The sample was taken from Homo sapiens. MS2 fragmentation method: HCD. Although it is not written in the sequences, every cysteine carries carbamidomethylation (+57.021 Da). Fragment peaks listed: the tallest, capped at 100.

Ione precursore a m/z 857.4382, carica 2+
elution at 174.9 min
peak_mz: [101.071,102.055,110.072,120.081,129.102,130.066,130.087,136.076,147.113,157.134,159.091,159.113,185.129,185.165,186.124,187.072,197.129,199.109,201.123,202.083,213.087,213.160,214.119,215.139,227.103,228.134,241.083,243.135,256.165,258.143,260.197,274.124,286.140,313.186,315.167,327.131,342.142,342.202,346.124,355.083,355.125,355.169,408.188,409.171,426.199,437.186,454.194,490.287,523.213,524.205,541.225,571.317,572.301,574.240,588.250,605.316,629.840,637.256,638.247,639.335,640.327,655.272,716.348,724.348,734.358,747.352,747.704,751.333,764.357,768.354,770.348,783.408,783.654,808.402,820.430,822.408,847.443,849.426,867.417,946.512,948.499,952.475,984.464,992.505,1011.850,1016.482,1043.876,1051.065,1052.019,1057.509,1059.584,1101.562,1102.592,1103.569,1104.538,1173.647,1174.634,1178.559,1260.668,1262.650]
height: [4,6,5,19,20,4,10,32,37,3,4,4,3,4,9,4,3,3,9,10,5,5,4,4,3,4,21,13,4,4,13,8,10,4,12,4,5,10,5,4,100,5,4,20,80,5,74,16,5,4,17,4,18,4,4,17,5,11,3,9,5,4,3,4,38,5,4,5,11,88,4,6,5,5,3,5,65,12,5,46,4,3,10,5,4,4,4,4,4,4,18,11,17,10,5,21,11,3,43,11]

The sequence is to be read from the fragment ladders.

The precursor is at m/z 857.4382, its charge is 2+, and its neutral mass is 1712.862 Da.

y series read C-terminus first; origin at water plus a proton (19.018):
y1 147.113: +128.095 = K
y2 260.197: +113.084 = L/I
y4 490.287: +230.090 = a gap (could be E + T, or M + V, in either order)
y5 605.316: +115.029 = D
y6 734.358: +129.042 = E
y7 847.443: +113.085 = L/I
y8 946.512: +99.069 = V
y10 1173.647: +227.135 = a gap (could be A + R, or L/I + N, or Q + V, in either order)
y11 1260.668: +87.021 = S
Going from the last y ion to the whole peptide (MH+): 453.20 = a stretch that the mass alone does not identify

b ladder (N-terminus first), start = proton (1.007):
b? 241.083: +240.076 = a stretch that the mass alone does not identify
b? 355.125: +114.042 = N
b? 454.194: +99.069 = V
b? 541.225: +87.031 = S
b? 655.272: +114.047 = N
b? 768.354: +113.082 = L/I
b? 867.417: +99.063 = V

From these steps alone: [gap 240.076]NVSNLVLED[gap 230.090]LK. Leu and Ile weigh the same, so both are written L.

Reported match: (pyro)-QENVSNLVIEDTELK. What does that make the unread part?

Gap 240.076 -> (pyro)-QE (240.075)
Gap 230.090 -> TE (230.090)
Peptide mass: 1712.847 Da (calculated).

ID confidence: 0.90
Fragment annotation: 147.11 y1+ | 260.20 y2+ | 490.29 y4+ | 605.32 y5+ | 734.36 y6+ | 847.44 y7+ | 946.51 y8+ | 1173.65 y10+ | 1260.67 y11+ | 241.08 b2+ | 355.13 b3+ | 454.19 b4+ | 541.23 b5+ | 655.27 b6+ | 768.35 b7+ | 867.42 b8+ | 129.10 y1-H2O+ | 130.09 y1-NH3+ | 716.35 y6-H2O+ | 523.21 b5-H2O+ | 524.21 b5-NH3+ | 637.26 b6-H2O+ | 638.25 b6-NH3+ | 751.33 b7-NH3+ | 213.09 a2+ | 327.13 a3+ | 426.20 a4+ | 185.17 int. LV-CO | 186.12 int. NV-CO | 202.08 int. SN | 213.16 int. LV | 214.12 int. NV | 215.14 int. IE-CO | 228.13 int. NL | 243.14 int. IE | 315.17 int. SNL | 342.20 int. VIE | 346.12 int. EDT | 101.07 immonium Q | 102.06 immonium E